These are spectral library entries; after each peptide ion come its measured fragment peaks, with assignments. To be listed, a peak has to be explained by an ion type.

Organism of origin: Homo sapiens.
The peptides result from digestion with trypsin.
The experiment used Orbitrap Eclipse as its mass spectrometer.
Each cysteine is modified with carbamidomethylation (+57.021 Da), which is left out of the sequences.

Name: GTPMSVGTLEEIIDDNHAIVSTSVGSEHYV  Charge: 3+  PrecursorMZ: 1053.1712
238.118 8 b3-H2O
256.129 4 b3
298.122 6 PMS-H2O internal
316.132 12 PMS internal
387.170 6 b4
415.201 5 PMSV internal
418.209 8 y3
456.191 7 b5-H2O
474.202 8 b5
555.260 20 b6-H2O
573.270 13 b6
691.305 11 y6
713.329 4 b8-H2O
731.340 3 b8
790.372 4 y7
826.414 5 b9-H2O
844.423 3 b9
877.406 6 y8
915.419 7 y17++
971.961 9 y18++
978.454 6 y9
997.483 3 b19++
1000.482 100 y28+++
1028.502 8 y19++
1047.161 9 precursor-H2O+++
1065.486 20 y10
1093.025 12 y20++
1157.546 18 y21++
1164.555 19 y11
1205.083 7 y22-H2O++
1264.613 13 y23++
1277.639 11 y12
1284.119 9 y24-H2O++
1293.124 65 y24++
1342.657 18 y25++
1348.676 9 y13
1377.669 9 y26-NH3++
1386.174 30 y26++
1451.695 7 y27++
1500.222 9 y28++
1500.723 20 y28++ 13C
1714.806 4 y16
1829.835 4 y17
Confidence: high